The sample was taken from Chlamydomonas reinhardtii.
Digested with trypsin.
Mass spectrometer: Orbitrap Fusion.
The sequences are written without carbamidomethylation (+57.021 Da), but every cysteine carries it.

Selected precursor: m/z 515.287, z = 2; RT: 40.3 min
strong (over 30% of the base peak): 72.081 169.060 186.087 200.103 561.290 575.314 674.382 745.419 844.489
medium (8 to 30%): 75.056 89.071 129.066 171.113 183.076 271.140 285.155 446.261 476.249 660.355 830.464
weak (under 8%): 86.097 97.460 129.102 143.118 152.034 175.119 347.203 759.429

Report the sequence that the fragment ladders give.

The precursor is at m/z 515.287, its charge is 2+, and its neutral mass is 1028.559 Da.

y ions read from the C-terminal end; the starting point is water plus a proton (19.018):
y1 175.119: +156.101 = R
y3 347.203: +172.084 = perhaps A + T (order unknown)
y4 476.249: +129.046 = E
y5 575.314: +99.065 = V
y6 674.382: +99.068 = V
y7 745.419: +71.037 = A
y8 844.489: +99.070 = V
Beyond the last y ion, up to the whole peptide (MH+): 185.08 = perhaps A + N, or G + Q (order unknown)

b series, read from the N-terminus, starting from a proton (1.007):
b2 186.087: +185.080 = perhaps A + N, or G + Q (order unknown)
b3 285.155: +99.068 = V

Reading, N- to C-terminus: <gap 185.080>VAVVE<gap 172.084>R (unresolved stretches are given as masses).

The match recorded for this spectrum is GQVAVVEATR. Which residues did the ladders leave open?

Gap 185.080 -> GQ (185.080)
Gap 172.084 -> AT (172.085)
Its calculated mass is 1028.561 Da, and the precursor gives 1028.559.

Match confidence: 0.99
Peaks accounted for:
| m/z | ion |
|---|---|
| 72.081 | immonium V |
| 143.118 | internal VA-CO |
| 169.060 | b2-NH3 |
| 171.113 | internal VA |
| 175.119 | y1 |
| 186.087 | b2 |
| 285.155 | b3 |
| 347.203 | y3 |
| 476.249 | y4 |
| 575.314 | y5 |
| 674.382 | y6 |
| 745.419 | y7 |
| 844.489 | y8 |